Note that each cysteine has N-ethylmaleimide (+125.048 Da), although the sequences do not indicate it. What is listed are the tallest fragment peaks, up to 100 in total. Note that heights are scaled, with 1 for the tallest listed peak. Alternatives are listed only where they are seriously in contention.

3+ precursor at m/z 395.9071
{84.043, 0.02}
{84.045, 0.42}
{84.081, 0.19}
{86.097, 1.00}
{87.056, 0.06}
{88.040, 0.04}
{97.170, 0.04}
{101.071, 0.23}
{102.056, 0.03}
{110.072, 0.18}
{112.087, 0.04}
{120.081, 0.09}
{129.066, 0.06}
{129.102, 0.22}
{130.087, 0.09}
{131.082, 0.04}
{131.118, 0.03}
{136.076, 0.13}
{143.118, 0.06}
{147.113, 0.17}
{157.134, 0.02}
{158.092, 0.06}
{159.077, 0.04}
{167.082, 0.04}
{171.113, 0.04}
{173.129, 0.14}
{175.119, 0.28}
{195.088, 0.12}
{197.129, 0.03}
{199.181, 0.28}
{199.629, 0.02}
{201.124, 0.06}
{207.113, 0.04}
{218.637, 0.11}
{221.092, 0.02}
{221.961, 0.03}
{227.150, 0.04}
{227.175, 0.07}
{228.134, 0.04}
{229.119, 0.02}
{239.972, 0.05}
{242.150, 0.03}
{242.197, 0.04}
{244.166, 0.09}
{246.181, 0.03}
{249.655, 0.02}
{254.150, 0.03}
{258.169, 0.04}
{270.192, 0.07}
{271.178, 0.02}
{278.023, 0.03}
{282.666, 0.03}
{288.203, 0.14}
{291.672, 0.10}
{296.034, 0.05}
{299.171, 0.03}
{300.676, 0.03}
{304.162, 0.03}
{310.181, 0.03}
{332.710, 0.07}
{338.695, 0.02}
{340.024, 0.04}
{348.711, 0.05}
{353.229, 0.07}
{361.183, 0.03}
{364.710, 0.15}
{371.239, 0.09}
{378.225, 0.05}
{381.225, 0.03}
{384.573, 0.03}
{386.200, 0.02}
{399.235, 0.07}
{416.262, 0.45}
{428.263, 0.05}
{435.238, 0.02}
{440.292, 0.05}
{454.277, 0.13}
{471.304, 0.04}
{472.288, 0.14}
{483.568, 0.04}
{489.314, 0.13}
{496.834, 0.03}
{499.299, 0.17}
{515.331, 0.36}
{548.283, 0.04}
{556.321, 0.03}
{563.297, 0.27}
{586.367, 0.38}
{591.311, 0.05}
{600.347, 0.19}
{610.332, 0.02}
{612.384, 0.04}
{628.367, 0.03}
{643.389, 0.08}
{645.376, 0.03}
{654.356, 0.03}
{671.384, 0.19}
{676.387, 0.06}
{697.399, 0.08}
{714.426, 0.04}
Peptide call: RITTQAVQIR, probability 99%
Modified residues: none | Formula: C50H92N18O15 | Precursor mass error: +0.4 ppm | Explained intensity: 53% | Bond coverage: 8 of 9 | Residues whose order the peaks leave open: R1-I2
Marked peaks: 175.119 y1; 288.203 y2; 416.262 y3; 515.331 y4; 258.169 y4^2+; 586.367 y5; 714.426 y6; 270.192 b2; 371.239 b3; 472.288 b4; 600.347 b5; 300.676 b5^2+; 671.384 b6; 158.092 y1-17; 271.178 y2-17; 399.235 y3-17; 249.655 y4-17^2+; 697.399 y6-17; 353.229 b3-18; 454.277 b4-18; 228.134 b4-17^2+; 291.672 b5-18^2+; 654.356 b6-17; 242.197 a2; 643.389 a6; 143.118 internal AV-28; 171.113 internal AV; 242.150 internal QI; 299.171 internal QAV; 84.045 imm Q-17; 86.097 imm L/I; 101.071 imm Q; 112.087 imm R-17

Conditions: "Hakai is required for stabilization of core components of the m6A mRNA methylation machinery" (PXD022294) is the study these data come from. Sample species: Drosophila melanogaster. Sample conditions: strain: S2R+; material: cells; genotype: control knockdown (lacZ dsRNA). Digestion of the proteins employed trypsin. Acquired on Q Exactive Plus with HCD.